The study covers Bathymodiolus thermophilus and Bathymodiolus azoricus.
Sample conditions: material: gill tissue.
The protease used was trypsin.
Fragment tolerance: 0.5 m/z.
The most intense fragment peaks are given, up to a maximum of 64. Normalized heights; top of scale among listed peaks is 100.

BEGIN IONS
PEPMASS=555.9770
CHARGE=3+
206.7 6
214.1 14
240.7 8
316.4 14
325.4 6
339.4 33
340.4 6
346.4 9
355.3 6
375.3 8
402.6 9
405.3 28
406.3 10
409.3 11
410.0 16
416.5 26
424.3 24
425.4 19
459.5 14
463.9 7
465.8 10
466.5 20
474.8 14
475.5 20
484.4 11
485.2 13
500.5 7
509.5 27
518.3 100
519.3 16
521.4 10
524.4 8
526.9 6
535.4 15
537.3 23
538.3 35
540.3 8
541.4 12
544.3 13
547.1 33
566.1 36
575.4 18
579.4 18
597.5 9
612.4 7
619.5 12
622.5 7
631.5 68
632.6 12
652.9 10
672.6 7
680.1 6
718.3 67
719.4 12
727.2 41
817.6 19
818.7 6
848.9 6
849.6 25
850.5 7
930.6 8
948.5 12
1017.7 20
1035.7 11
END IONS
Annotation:
y3 405.3
y4 518.3
y6 718.3
y7 817.6
y7^2 409.3
y9 1017.7
y13^2 727.2
b2 214.1
b4 424.3
b6^2 325.4
b8 849.6
b9^2 474.8
b10 1035.7
b5-17 535.4
b8-18^2 416.5
b11-18^2 566.1
b13-18^2 680.1
a5 524.4
y8^2 or b9-18^2 465.8
y9^2 or b10-18^2 509.5
b12^2 or y5 631.5
y4 13C 519.3
y6 13C 719.4
y7 13C 818.7
b8 13C 850.5
Ranked matches:
  VNPLQPSIVSIIDDR	0.99
Modified residues: none; Monoisotopic mass: 1664.9097 Da; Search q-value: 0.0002; Neutral mass: 1664.909 Da